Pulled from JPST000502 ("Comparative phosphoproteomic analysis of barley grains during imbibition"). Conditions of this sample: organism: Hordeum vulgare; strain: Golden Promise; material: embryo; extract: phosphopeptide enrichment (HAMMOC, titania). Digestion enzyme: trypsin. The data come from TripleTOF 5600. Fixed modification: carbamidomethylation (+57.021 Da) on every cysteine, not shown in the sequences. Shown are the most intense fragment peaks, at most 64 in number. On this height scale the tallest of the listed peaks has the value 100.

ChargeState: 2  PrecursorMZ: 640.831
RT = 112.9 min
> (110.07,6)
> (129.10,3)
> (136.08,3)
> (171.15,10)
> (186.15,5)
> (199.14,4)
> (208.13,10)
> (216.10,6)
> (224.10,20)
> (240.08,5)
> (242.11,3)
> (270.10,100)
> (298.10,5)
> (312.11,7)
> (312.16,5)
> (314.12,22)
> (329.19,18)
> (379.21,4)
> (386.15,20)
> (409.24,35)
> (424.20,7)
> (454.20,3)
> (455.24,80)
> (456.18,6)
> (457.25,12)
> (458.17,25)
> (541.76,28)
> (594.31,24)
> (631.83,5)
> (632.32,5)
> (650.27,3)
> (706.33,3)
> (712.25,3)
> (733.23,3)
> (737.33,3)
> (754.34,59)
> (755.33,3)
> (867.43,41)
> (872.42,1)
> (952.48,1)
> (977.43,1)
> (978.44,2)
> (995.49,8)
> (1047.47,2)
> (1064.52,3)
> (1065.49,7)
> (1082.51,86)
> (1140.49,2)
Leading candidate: VVSQICHQGPR
Assignment confidence: 0.99
Also possible: none found
Matched intensity: 43% | Cleavages seen: 7 of 10 | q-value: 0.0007 | Neutral mass: 1279.647 Da | Termini: one end was not made by the enzyme | Stretches of unproven order: G9-R11
Assignments:
457.25 y4
594.31 y5
754.34 y6
867.43 y7
995.49 y8
1082.51 y9
541.76 y9(2+)
952.48 b8
312.16 y3-NH3
737.33 y6-NH3
978.44 y8-NH3
1064.52 y9-H2O
1065.49 y9-NH3
171.15 a2
631.83 p-H2O(2+)
632.32 p-NH3(2+)
216.10 int(SQ)
110.07 imm(H)